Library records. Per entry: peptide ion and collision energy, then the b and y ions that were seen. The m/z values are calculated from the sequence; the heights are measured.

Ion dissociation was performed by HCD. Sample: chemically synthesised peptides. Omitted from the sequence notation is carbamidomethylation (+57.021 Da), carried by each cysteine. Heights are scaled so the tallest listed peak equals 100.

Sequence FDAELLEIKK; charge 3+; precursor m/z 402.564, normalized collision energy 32
    147.11   47 <y1>
    194.65   5 <y3²⁺>
    263.10   80 <b2>
    275.21   100 <y2>
    315.71   11 <y5²⁺>
    334.14   41 <b3>
    372.25   10 <y6²⁺>
    388.29   67 <y3>
    436.78   5 <y7²⁺>
    463.18   31 <b4>
    472.29   10 <y8²⁺>
    517.33   83 <y4>
    529.81   6 <y9²⁺>
    576.27   6 <b5>
    630.42   84 <y5>
    743.50   62 <y6>
    872.55   25 <y7>
    943.58   1 <y8>

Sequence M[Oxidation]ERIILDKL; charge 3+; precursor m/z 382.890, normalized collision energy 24
    132.10   13 <y1>
    217.10   5 <b3²⁺>
    244.66   9 <y4²⁺>
    260.20   23 <y2>
    273.64   8 <b4²⁺>
    301.20   4 <y5²⁺>
    330.18   4 <b5²⁺>
    375.22   36 <y3>
    433.19   11 <b3>
    435.79   10 <y7²⁺>
    488.31   100 <y4>
    500.31   21 <y8²⁺>
    546.27   57 <b4>
    601.39   15 <y5>
    659.35   14 <b5>
    714.48   1 <y6>
    772.44   3 <b6>
    887.47   5 <b7>

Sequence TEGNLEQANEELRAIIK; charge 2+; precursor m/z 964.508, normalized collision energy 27
    147.11   43 <y1>
    231.10   39 <b2>
    260.20   67 <y2>
    288.12   10 <b3>
    373.28   10 <y3>
    402.16   39 <b4>
    444.32   14 <y4>
    515.25   29 <b5>
    600.42   14 <y5>
    642.87   6 <y11²⁺>
    644.29   14 <b6>
    707.39   12 <y12²⁺>
    713.50   16 <y6>
    742.85   20 <b13²⁺>
    763.93   18 <y13²⁺>
    772.35   14 <b7>
    778.37   90 <b14²⁺>
    834.91   43 <b15²⁺>
    842.55   20 <y7>
    849.46   100 <y15²⁺>
    891.46   22 <b16²⁺>
    913.98   20 <y16²⁺>
    971.59   12 <y8>
    1085.63   45 <y9>
    1086.47   6 <b10>
    1156.67   69 <y10>
    1284.73   69 <y11>
    1413.77   57 <y12>
    1484.70   10 <b13>
    1668.82   31 <b15>
    1697.92   8 <y15>
    1781.90   14 <b16>

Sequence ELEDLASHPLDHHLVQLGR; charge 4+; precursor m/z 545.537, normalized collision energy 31
    175.12   4 <y1>
    232.14   2 <y2>
    243.13   9 <b2>
    345.22   2 <y3>
    411.75   31 <y7²⁺>
    428.91   4 <y11³⁺>
    448.21   4 <b8²⁺>
    473.28   14 <y4>
    474.60   10 <y12³⁺>
    480.28   46 <y8²⁺>
    503.61   9 <y13³⁺>
    527.29   33 <y14³⁺>
    537.79   4 <y9²⁺>
    564.98   20 <y15³⁺>
    572.35   34 <y5>
    594.34   4 <y10²⁺>
    600.29   4 <b5>
    603.32   25 <y16³⁺>
    642.86   100 <y11²⁺>
    646.34   14 <y17³⁺>
    650.00   2 <b17³⁺>
    685.44   41 <y6>
    711.39   11 <y12²⁺>
    754.91   18 <y13²⁺>
    758.36   2 <b7>
    790.43   16 <y14²⁺>
    822.49   10 <y7>
    904.48   4 <y16²⁺>
    959.55   2 <y8>
    1284.72   2 <y11>

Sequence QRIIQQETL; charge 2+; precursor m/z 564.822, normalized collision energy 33
    132.10   29 <y1>
    233.15   62 <y2>
    256.17   1 <b4²⁺>
    285.17   16 <b2>
    320.20   22 <b5²⁺>
    384.23   20 <b6²⁺>
    398.25   16 <b3>
    448.75   10 <b7²⁺>
    499.27   6 <b8²⁺>
    511.34   75 <b4>
    639.39   100 <b5>
    767.45   60 <b6>
    896.49   85 <b7>
    997.54   12 <b8>
    1000.58   1 <y8>

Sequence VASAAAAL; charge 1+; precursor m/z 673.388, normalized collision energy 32
    171.11   73 <b2>
    203.14   34 <y2>
    258.14   68 <b3>
    274.18   11 <y3>
    329.18   61 <b4>
    345.21   13 <y4>
    400.22   100 <b5>
    471.26   86 <b6>
    542.29   21 <b7>